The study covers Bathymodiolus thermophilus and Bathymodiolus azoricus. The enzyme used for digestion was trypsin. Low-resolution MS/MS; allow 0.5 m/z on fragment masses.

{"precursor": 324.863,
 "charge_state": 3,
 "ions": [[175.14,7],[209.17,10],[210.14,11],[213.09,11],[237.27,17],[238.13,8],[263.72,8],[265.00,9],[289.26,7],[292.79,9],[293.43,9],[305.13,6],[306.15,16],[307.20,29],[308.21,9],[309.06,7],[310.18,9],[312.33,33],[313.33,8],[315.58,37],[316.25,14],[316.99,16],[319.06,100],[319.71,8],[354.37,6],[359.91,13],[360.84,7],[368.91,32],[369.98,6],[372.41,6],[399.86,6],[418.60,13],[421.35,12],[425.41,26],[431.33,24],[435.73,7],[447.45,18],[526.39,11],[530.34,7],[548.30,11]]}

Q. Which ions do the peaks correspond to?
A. 175.14: y1 | 312.33: y2 | 425.41: y3 | 526.39: y4 | 263.72: y4^2+ | 368.91: y6^2+ | 418.60: y7^2+ | 237.27: b2 | 447.45: b4 | 399.86: b7^2+ | 316.25: b3-H2O | 209.17: a2 | 319.06: p-H2O^3+

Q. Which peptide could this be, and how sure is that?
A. HVPLTIHR
Confidence: 99%

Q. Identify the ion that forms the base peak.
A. That's p-H2O^3+ at m/z 319.06, in other words the whole peptide after loss of water.